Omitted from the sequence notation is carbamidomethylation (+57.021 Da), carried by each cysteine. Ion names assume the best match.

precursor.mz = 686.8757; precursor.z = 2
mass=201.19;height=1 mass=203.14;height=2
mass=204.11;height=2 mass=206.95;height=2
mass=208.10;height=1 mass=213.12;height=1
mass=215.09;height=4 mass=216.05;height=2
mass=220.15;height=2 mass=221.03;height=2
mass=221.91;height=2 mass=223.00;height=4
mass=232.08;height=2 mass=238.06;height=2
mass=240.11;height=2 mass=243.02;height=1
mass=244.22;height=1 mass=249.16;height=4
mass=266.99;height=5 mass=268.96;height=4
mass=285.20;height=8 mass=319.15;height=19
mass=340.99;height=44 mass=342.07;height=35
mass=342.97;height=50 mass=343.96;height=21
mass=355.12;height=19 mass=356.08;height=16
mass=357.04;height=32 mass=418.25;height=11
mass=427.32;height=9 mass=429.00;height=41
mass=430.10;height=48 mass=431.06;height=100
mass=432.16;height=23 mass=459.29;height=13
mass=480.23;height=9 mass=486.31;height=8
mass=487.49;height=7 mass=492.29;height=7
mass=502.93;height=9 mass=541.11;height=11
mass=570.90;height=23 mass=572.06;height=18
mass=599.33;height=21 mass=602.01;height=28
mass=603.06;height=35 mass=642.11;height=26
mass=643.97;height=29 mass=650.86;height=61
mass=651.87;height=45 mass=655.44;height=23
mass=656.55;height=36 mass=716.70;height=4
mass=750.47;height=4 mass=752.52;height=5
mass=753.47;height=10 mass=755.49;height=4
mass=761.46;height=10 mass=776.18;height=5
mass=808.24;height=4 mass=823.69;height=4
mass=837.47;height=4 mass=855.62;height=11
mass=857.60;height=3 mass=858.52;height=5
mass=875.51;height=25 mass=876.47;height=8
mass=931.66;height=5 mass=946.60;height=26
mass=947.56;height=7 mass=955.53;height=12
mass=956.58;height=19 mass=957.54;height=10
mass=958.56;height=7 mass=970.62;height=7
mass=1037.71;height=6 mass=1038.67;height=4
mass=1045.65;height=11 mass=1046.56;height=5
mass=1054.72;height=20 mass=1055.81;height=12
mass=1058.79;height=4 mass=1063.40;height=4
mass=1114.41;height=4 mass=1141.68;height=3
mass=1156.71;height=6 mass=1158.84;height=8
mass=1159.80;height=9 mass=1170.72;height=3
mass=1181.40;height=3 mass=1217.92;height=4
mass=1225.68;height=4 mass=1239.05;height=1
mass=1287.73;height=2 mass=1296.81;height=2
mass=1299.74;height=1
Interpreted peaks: {"y(2)": 204.11, "y(3)": 319.15, "y(4)": 418.25, "y(6)": 603.06, "y(8)": 761.46, "y(9)": 875.51, "y(10)": 946.60, "y(11)": 1045.65, "y(12)": 1158.84, "b(2)": 215.09, "b(4)": 427.32, "b(10)": 955.53, "b(11)": 1054.72, "y(9)-H2O": 857.60, "y(9)-NH3": 858.52, "y(12)-H2O++": 570.90, "b(5)-H2O": 480.23, "b(8)-H2O": 752.52, "b(8)-NH3": 753.47, "b(11)-NH3": 1037.71, "y(9) M+1": 876.47, "y(10) M+1": 947.56, "b(11)-NH3 M+1": 1038.67, "y(11) M+1": 1046.56, "b(11) M+1": 1055.81}
Proposed peptides: {"TIIVANSAGQVN[Deamidated]GK": 0.85, "none of these": 0.15}
Share of listed intensity explained: 23% | Bond coverage: 9 of 13 | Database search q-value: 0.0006 | Precursor neutral mass: 1371.737 Da | Stretches of unproven order: T1-I2, S7-A8, G9-Q10, G13-K14

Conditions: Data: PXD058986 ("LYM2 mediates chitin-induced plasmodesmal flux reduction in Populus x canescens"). Organism of origin: Populus tremula x Populus alba. Sample conditions: strain: INRA 717-1B4; material: leaf; extract: chitin bead affinity pull-down, SDS-PAGE gel slice in-gel tryptic digest. Enzymatic digestion was performed using trypsin. Data were collected on LTQ Orbitrap Velos. The fragment scans are low resolution (about ±0.5 m/z).